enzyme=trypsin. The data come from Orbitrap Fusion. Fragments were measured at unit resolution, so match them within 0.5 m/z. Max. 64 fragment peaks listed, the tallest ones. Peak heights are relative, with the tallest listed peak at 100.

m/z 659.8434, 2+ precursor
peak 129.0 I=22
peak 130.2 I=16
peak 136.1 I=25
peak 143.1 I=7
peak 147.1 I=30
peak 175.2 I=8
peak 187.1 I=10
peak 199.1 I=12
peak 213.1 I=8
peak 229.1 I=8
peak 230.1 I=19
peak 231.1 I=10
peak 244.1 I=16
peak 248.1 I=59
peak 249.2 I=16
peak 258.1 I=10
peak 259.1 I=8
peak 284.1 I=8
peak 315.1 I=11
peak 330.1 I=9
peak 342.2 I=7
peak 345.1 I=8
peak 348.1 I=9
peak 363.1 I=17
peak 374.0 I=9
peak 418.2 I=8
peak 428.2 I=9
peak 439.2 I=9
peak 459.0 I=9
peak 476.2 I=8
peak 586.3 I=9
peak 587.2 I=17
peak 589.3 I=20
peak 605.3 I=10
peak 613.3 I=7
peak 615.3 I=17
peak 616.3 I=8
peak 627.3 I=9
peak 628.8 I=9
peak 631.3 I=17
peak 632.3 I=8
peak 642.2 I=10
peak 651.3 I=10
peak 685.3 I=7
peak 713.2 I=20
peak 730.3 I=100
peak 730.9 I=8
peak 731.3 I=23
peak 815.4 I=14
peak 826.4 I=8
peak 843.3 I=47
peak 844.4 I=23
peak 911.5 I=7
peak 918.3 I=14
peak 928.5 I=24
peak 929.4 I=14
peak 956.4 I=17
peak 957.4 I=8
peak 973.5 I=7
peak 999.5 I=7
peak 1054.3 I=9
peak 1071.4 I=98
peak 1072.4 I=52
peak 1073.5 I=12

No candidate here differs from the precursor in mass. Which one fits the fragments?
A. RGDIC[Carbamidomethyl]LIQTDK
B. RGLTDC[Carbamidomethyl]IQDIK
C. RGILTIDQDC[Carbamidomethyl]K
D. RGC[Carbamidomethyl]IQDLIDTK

Final answer: D, RGC[Carbamidomethyl]IQDLIDTK. Compare the matched b and y ions: 5 for A, 4 for B, 2 for C and 12 for D.

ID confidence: confident, 99%
Fragment ions: 129.0 (a(1) or y(1)-18), 147.1 (y(1)), 230.1 (y(2)-18), 248.1 (y(2)), 345.1 (y(3)-18), 363.1 (y(3)), 374.0 (b(3)), 476.2 (y(4)), 587.2 (a(5) or b(10)(2+)), 589.3 (y(5)), 615.3 (b(5)), 616.3 (b(5)+i), 713.2 (b(6)-17), 730.3 (b(6)), 815.4 (y(7)-17 or a(7)), 826.4 (b(7)-17), 843.3 (b(7)), 844.4 (b(7)+i), 928.5 (y(8)-17 or a(8)), 956.4 (b(8)), 957.4 (b(8)+i), 1071.4 (b(9)), 1072.4 (b(9)+i)